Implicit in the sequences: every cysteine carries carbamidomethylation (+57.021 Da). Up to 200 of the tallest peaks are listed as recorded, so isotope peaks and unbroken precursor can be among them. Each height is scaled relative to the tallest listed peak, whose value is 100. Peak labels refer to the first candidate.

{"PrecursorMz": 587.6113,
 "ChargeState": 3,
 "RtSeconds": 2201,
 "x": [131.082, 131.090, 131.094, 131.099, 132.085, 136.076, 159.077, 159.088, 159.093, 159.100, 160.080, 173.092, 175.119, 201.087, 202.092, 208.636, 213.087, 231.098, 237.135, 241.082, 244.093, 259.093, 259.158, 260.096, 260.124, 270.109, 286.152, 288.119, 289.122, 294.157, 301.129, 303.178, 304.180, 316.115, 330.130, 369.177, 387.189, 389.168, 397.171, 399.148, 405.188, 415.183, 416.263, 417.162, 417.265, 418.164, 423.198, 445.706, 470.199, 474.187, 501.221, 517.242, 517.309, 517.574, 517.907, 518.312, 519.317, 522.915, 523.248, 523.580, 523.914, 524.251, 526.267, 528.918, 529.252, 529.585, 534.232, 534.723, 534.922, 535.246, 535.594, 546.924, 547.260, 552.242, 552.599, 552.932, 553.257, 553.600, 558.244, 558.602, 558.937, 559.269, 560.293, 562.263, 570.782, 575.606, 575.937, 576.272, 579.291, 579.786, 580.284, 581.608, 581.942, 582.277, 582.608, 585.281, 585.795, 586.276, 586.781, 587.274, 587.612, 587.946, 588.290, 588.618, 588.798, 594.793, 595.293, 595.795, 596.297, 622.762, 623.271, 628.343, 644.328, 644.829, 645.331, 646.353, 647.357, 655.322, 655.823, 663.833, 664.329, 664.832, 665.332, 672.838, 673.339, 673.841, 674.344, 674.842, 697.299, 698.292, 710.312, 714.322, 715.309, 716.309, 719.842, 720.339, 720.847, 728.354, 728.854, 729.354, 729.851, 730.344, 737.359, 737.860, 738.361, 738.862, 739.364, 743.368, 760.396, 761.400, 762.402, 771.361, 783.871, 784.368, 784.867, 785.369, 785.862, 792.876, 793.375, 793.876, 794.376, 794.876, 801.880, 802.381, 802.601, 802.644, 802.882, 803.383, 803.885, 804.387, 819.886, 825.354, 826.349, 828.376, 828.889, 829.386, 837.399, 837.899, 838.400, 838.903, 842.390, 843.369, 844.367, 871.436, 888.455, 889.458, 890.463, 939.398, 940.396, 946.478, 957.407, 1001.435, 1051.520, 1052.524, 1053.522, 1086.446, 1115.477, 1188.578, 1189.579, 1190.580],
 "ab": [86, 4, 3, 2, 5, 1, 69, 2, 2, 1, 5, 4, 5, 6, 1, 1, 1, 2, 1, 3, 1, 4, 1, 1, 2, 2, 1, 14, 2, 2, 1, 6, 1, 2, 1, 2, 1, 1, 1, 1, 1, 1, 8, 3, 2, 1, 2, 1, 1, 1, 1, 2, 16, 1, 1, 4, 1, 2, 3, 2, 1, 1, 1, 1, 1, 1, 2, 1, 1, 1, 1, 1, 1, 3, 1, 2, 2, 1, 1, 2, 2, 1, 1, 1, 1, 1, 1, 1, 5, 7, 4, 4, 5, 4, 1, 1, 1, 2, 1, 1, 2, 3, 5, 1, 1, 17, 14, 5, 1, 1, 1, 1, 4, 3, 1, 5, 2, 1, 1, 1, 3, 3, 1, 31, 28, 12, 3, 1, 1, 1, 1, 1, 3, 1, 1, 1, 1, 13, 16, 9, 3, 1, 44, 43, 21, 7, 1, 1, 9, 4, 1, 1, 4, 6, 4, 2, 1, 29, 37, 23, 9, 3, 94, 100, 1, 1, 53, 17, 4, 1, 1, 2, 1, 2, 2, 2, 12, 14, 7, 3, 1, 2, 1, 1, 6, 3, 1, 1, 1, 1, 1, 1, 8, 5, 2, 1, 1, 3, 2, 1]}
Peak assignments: 175.119 is y1+, 303.178 is y2+, 416.263 is y3+, 208.636 is y3++, 517.309 is y4+, 259.158 is y4++, 646.353 is y5+, 760.396 is y6+, 888.455 is y7+, 1051.520 is y8+, 526.267 is y8++, 1188.578 is y9+, 594.793 is y9++, 644.328 is y10++, 672.838 is y11++, 737.359 is y12++, 801.880 is y13++, 534.922 is y13+++, 837.399 is y14++, 558.602 is y14+++, 159.077 is b2+, 288.119 is b3+, 417.162 is b4+, 474.187 is b5+, 710.312 is b7+, 1001.435 is b9+, 501.221 is b9++, 1115.477 is b10+, 558.244 is b10++, 622.762 is b11++, 286.152 is y2-NH3+, 628.343 is y5-H2O+, 743.368 is y6-NH3+, 871.436 is y7-NH3+, 663.833 is y11-H2O++, 664.329 is y11-NH3++, 728.354 is y12-H2O++, 792.876 is y13-H2O++, 828.889 is y14-NH3++, 270.109 is b3-H2O+, 399.148 is b4-H2O+, 131.082 is a2+, 260.124 is a3+, 389.168 is a4+, 581.608 is parent-H2O+++, 581.942 is parent-NH3+++, 587.612 is parent+++, 173.092 is AE-CO internal, 201.087 is AE internal, 213.087 is ET-H2O internal, 231.098 is ET internal, 237.135 is VH internal, 241.082 is EE-H2O internal, 244.093 is NE internal, 259.093 is EE internal, 294.157 is GVH internal, 301.129 is HY internal, 316.115 is EEG internal, 330.130 is AEE internal, 415.183 is EEGV internal, 423.198 is EGVH internal, 136.076 is Y immonium, 202.092 is AE internal isotope, 260.096 is EE internal isotope, 289.122 is b3+ isotope, 304.180 is y2+ isotope, 417.265 is y3+ isotope, 418.164 is b4+ isotope, 518.312 is y4+ isotope, 519.317 is y4+ 2nd isotope, 558.937 is y14+++ isotope, 559.269 is y14+++ 2nd isotope, 582.277 is parent-NH3+++ isotope, 582.608 is parent-NH3+++ 2nd isotope, 587.946 is parent+++ isotope, 595.293 is y9++ isotope, 595.795 is y9++ 2nd isotope, 596.297 is y9++ 3rd isotope, 644.829 is y10++ isotope, 645.331 is y10++ 2nd isotope, 647.357 is y5+ isotope, 664.832 is y11-NH3++ isotope, 665.332 is y11-NH3++ 2nd isotope, 673.339 is y11++ isotope, 673.841 is y11++ 2nd isotope, 674.344 is y11++ 3rd isotope, 728.854 is y12-H2O++ isotope, 729.354 is y12-H2O++ 2nd isotope, 729.851 is y12-H2O++ 3rd isotope, 737.860 is y12++ isotope, 738.361 is y12++ 2nd isotope, 738.862 is y12++ 3rd isotope, 761.400 is y6+ isotope, 762.402 is y6+ 2nd isotope, 793.375 is y13-H2O++ isotope, 793.876 is y13-H2O++ 2nd isotope, 794.376 is y13-H2O++ 3rd isotope, 802.381 is y13++ isotope, 802.882 is y13++ 2nd isotope, 803.383 is y13++ 3rd isotope, 829.386 is y14-NH3++ isotope, 837.899 is y14++ isotope, 838.400 is y14++ 2nd isotope, 838.903 is y14++ 3rd isotope, 889.458 is y7+ isotope, 890.463 is y7+ 2nd isotope, 1052.524 is y8+ isotope, 1053.522 is y8+ 2nd isotope, 1189.579 is y9+ isotope, 1190.580 is y9+ 2nd isotope
Peptide call: SAEEGVHYQNETIQR
Reliability: 99%
Mods: none
Formula: C73H113N23O28
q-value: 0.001
Protein match: Pre-mRNA-splicing factor cwf28 (cwf28, O43031)
Measured neutral mass: 1759.812 Da
Specificity: one end was not made by the enzyme
Stretches of unproven order: none

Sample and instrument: The sample is from Schizosaccharomyces pombe. Conditions of this sample: strain: h- cwf28-TAP::KanMX4; genotype: Cwf28 C-terminally TAP-tagged; material: tandem affinity purification eluate from cells; treatment: bait: Cwf28-TAP; medium: YE + 5S, 32 °C; extract: tandem affinity purification, tryptic digest. The protease used was trypsin. Precursors were fragmented using HCD; instrument: LTQ Orbitrap Elite.